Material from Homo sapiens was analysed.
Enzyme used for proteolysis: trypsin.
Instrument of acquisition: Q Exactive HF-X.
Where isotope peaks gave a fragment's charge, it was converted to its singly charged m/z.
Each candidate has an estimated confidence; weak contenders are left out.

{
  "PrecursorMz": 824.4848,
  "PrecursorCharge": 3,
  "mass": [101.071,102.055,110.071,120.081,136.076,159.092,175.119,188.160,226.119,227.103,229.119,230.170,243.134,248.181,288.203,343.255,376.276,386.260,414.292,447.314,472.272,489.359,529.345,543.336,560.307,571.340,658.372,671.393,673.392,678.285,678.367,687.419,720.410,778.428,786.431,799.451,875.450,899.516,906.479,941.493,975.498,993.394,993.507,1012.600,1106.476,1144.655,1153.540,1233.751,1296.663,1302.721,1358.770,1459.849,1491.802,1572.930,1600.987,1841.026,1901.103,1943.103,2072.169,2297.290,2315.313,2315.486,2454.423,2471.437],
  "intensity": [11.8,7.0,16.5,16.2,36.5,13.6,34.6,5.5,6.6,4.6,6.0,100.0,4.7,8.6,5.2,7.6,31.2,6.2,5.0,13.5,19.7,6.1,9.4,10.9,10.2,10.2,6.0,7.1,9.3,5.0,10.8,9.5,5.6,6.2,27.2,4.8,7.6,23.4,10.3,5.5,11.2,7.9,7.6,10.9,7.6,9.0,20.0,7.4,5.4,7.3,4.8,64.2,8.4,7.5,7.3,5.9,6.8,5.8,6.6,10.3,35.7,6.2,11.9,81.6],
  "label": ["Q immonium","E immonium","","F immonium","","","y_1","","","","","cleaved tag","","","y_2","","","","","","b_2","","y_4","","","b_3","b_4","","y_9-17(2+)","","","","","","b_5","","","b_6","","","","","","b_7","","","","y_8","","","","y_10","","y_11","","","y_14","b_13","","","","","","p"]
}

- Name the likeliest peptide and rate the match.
  1) [TMT6plex]-NQVSQLLPEK[TMT6plex]FAEQLIR - 99%